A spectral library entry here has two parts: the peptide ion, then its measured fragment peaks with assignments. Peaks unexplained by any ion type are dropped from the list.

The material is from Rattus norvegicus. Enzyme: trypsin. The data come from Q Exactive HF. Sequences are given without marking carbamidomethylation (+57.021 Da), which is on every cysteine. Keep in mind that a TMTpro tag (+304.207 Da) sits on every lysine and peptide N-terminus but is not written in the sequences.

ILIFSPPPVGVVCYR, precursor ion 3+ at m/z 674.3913
1) 1046.545(100) [y9]
2) 949.492(72) [y8]
3) 644.467(50) [b3]
4) 531.383(47) [b2]
5) 120.081(33) [Imm-F]
6) 1143.598(26) [y10]
7) 753.371(25) [y6]
8) 418.299(22) [b1]
9) 860.556(22) [b5-H2O]
10) 791.535(19) [b4]
11) 878.567(18) [b5]
12) 852.440(13) [y7]
13) 136.076(10) [Imm-Y]
14) 390.304(6) [a1]
15) 169.134(6) [internal PV-CO]
16) 1029.520(6) [y9-NH3]
17) 597.282(5) [y4]
18) 1230.631(5) [y11]
19) 305.215(4) [tag ion]
20) 157.097(4) [internal VG]
21) 616.472(4) [a3]
22) 850.572(4) [a5]
23) 195.113(3) [internal PP]
24) 763.540(3) [a4]
25) 175.119(3) [y1]
26) 197.128(3) [internal PV]
27) 696.349(3) [y5]
28) 167.118(3) [internal PP-CO]
29) 932.466(3) [y8-NH3]
30) 294.182(3) [internal PPV]
31) 353.218(2) [internal PVGV]
32) 450.272(2) [internal PPVGV]
33) 254.150(2) [internal PVG]
34) 498.213(2) [y3]
35) 481.186(2) [y3-NH3]
36) 332.160(2) [internal FSP]
Certainty: 99%

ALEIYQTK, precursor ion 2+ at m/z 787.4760
1) 1573.945(100) [precursor]
2) 618.378(33) [b3]
3) 731.462(25) [b4]
4) 843.489(23) [y4]
5) 894.525(18) [b5]
6) 376.251(17) [b1]
7) 552.367(15) [y2]
8) 1022.583(14) [b6]
9) 680.426(13) [y3]
10) 451.320(12) [y1]
11) 956.573(10) [y5]
12) 489.335(10) [b2]
13) 1198.700(8) [y7]
14) 305.214(7) [tag ion]
15) 1085.617(7) [y6]
16) 1123.632(6) [b7]
17) 348.257(5) [a1]
18) 703.467(4) [a4]
19) 663.399(4) [y3-NH3]
20) 866.529(3) [a5]
21) 590.383(3) [a3]
22) 778.471(2) [precursor-H2O^2+]
23) 994.588(2) [a6]
24) 461.341(2) [a2]
25) 136.076(2) [Imm-Y]
26) 662.416(1) [y3-H2O]
27) 1105.620(1) [b7-H2O]
28) 1067.606(1) [y6-H2O]
29) 534.356(1) [y2-H2O]
30) 825.479(1) [y4-H2O]
Certainty: 99%

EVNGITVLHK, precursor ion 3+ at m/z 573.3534
1) 588.378(100) [y2]
2) 704.389(83) [b4]
3) 451.320(56) [y1]
4) 918.521(55) [b6]
5) 701.463(34) [y3]
6) 900.509(31) [b6-H2O]
7) 110.071(31) [Imm-H]
8) 817.473(27) [b5]
9) 647.368(19) [b3]
10) 434.257(18) [b1]
11) 533.325(15) [b2]
12) 901.579(15) [y5]
13) 1017.590(15) [b7]
14) 999.578(15) [b7-H2O]
15) 1718.044(13) [precursor]
16) 1130.674(10) [b8]
17) 789.478(9) [a5]
18) 800.531(9) [y4]
19) 305.214(9) [tag ion]
20) 901.493(6) [b6-NH3]
21) 254.150(4) [internal GIT-H2O]
22) 173.128(4) [internal TV-CO]
23) 251.150(4) [internal LH]
24) 989.595(3) [a7]
25) 201.123(3) [internal TV]
26) 570.367(3) [y2-H2O]
27) 223.155(2) [internal LH-CO]
28) 1185.726(2) [y8]
29) 686.380(2) [b4-H2O]
30) 272.160(2) [internal GIT]
31) 172.072(2) [internal NG]
32) 890.524(2) [a6]
33) 515.315(2) [b2-H2O]
Certainty: 99%

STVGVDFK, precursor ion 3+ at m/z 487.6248
1) 649.384(100) [b4]
2) 451.320(90) [y1]
3) 120.081(53) [Imm-F]
4) 493.294(49) [b2]
5) 598.389(38) [y2]
6) 713.415(36) [y3]
7) 592.362(29) [b3]
8) 863.479(20) [b6]
9) 305.214(17) [tag ion]
10) 475.283(14) [b2-H2O]
11) 157.097(12) [internal VG]
12) 564.368(12) [a3]
13) 392.246(12) [b1]
14) 695.405(7) [y3-H2O]
15) 574.352(7) [b3-H2O]
16) 748.453(7) [b5]
17) 272.124(6) [internal GVD]
18) 720.458(5) [a5]
19) 465.300(5) [a2]
20) 631.374(4) [b4-H2O]
21) 215.103(4) [internal VD]
Certainty: 99%